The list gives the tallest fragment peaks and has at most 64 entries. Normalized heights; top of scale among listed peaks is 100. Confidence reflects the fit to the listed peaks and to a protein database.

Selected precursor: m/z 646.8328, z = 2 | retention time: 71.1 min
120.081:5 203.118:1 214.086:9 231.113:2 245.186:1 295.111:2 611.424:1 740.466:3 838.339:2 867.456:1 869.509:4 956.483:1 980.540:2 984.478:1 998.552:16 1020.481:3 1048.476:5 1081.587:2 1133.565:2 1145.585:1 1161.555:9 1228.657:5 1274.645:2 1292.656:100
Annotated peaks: y2 at 245.186 | y5 at 611.424 | y6 at 740.466 | y7 at 869.509 | y8 at 998.552 | y9 at 1145.585 | b2 at 295.111 | b6 at 838.339 | b8 at 1048.476 | b9 at 1161.555 | y8-H2O at 980.540 | y9-CH4SO at 1081.587 | b2-CH4SO at 231.113 | b8-CH4SO at 984.478 | a8 at 1020.481 | a9 at 1133.565 | parent at 1292.656 | immonium F at 120.081
Candidates:
- FM[Oxidation]EEERPLLL (0.99)
PTMs: oxidation on M2 | Formula: C58H93N13O18S | Calculated mass: 1291.6482 Da | Error: +2.2 ppm | Cleavages seen: 8 of 9 | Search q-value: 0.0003 | Source protein: Pro-neuregulin-1, membrane-bound isoform (NRG1, Q02297) | Protein positions: 471-480 | Measured neutral mass: 1291.651 Da | Order taken from the database: P7-L8

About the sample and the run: The biological source of the sample is Homo sapiens. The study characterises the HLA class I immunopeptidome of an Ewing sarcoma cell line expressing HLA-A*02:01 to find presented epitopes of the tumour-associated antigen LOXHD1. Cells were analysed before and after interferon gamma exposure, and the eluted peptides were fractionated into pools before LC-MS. HLA-I complexes from SK-N-MC/HLA-A*02:01 cells were immunoprecipitated (bb7.2 then w6/32) and acid-eluted. Peptides were fractionated on monolithic C18 RP-HPLC into pools, then analysed label-free on an Orbitrap Fusion. Sample conditions: run type: fraction series; strain: SK-N-MC expressing HLA-A*02:01; material: cells; health: Ewing sarcoma; treatment: untreated; extract: HLA class I peptides (bb7.2 immunoprecipitation); fraction: 1. Proteolytic digestion was not part of the sample preparation. Analysis was carried out on Orbitrap Fusion.